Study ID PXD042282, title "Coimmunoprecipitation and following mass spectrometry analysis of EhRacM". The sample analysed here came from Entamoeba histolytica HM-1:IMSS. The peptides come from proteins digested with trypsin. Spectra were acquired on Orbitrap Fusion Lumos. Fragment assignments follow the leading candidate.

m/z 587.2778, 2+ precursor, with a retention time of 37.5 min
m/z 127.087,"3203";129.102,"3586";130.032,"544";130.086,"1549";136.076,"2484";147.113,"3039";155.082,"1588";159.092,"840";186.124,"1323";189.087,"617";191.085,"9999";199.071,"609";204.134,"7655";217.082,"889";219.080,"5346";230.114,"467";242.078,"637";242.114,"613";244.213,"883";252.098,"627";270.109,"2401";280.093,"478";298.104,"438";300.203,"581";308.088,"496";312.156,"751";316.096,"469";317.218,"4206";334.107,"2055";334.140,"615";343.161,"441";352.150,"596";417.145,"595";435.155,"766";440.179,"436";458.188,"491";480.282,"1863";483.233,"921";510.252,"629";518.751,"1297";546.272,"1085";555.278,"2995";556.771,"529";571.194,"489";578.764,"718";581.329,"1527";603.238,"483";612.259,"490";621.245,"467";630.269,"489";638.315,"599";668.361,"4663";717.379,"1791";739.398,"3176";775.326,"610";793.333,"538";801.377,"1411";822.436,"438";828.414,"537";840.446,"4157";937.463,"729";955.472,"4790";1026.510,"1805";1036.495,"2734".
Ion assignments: 129.10 [y1-H2O]; 130.09 [y1-NH3]; 136.08 [imm(Y)]; 147.11 [y1]; 155.08 [b2-CH4SO]; 186.12 [y2-H2O]; 189.09 [ST internal]; 191.09 [a2]; 199.07 [DT-H2O internal]; 204.13 [y2]; 217.08 [DT internal]; 219.08 [b2]; 270.11 [b3-CH4SO]; 316.10 [b3-H2O]; 317.22 [y3]; 334.11 [b3]; 334.14 [STY-H2O internal]; 352.15 [STY internal]; 417.15 [b4-H2O]; 435.16 [b4]; 480.28 [y4]; 555.28 [precursor-CH4SO²⁺]; 578.76 [precursor-NH3²⁺]; 581.33 [y5]; 630.27 [b7-CH4SO]; 668.36 [y6]; 739.40 [y7]; 793.33 [b8-CH4SO]; 822.44 [y8-H2O]; 840.45 [y8]; 937.46 [y9-H2O]; 955.47 [y9]; 1026.51 [y10]
Top candidate: M[Oxidation]ADTASTYLGK
Probability: 0.99
Other possibilities: none close
Mods: oxidation on M1
Theoretical neutral mass: 1172.5383 Da
Share of listed intensity explained: 75%
Bonds covered: 10 of 10
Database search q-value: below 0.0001
Protein: Endoplasmic reticulum chaperone BIP (EHI_199590, C4M770)
Position in protein: 152-162
Species: Entamoeba histolytica
Observed mass: 1172.541 Da
Order taken from the database: none